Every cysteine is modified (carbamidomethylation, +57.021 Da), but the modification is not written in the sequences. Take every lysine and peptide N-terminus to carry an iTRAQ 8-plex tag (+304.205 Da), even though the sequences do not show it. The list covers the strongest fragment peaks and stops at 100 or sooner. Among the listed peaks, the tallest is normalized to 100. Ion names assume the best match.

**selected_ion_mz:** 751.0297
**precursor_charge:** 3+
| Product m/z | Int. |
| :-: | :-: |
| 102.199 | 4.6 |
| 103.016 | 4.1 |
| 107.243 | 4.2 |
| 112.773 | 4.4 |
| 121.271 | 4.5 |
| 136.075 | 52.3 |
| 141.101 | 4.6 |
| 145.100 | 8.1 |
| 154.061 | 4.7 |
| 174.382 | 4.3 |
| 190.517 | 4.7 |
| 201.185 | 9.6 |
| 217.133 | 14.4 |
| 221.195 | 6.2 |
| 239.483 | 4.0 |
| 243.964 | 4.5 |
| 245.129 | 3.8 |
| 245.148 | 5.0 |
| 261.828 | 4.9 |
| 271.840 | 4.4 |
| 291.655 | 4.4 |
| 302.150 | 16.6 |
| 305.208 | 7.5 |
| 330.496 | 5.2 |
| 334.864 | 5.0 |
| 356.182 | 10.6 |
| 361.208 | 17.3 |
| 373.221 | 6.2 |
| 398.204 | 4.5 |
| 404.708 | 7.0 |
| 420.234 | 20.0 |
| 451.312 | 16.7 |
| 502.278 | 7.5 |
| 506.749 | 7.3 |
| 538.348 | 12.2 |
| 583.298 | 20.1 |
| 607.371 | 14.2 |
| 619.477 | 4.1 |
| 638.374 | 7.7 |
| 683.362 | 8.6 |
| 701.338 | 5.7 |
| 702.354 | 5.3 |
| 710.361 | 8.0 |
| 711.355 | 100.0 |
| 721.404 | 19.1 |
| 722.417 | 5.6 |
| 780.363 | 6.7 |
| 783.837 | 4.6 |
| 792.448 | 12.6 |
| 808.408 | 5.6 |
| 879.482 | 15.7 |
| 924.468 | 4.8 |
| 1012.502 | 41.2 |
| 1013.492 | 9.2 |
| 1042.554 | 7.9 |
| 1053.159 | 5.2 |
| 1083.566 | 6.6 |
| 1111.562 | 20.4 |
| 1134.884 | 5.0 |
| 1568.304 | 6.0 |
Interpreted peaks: y1 +K 451.312, y2 +S 538.348, b1 +D 420.234, b2 +Y 583.298, b3 +Q 711.355, b4 +P 808.408, b6 +FG 1012.502, b7 +V 1111.562, y3-H3PO4 607.371, y4-H3PO4 721.404, y4-H3PO4++ 361.208, y5-H3PO4 792.448, y6-H3PO4 879.482, y7-H3PO4 1042.554, a3 683.362, a7 1083.566, PF-CO internal 217.133, PF internal 245.129, PFG internal 302.150, Y immonium 136.075, intact tag 305.208, y4-H3PO4 M+1 722.417, b6 M+1 1013.492
Proposed peptide: DYQPFGVYSANS[Phospho]SK
Reliability: very high, 98%
Modifications: phosphorylation on S12 | Formula: C84[13C]14H148N23[15N]2O33P | Calculated monoisotopic mass: 2250.0819 Da | Precursor mass error: -6.5 ppm | Intensity explained: 68% | Bond coverage: 8 of 13

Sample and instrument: Species: Phaeodactylum tricornutum. Recorded for this sample: material: cells; fraction: fraction 2. Tandem mass spectra were obtained on LTQ Orbitrap Velos.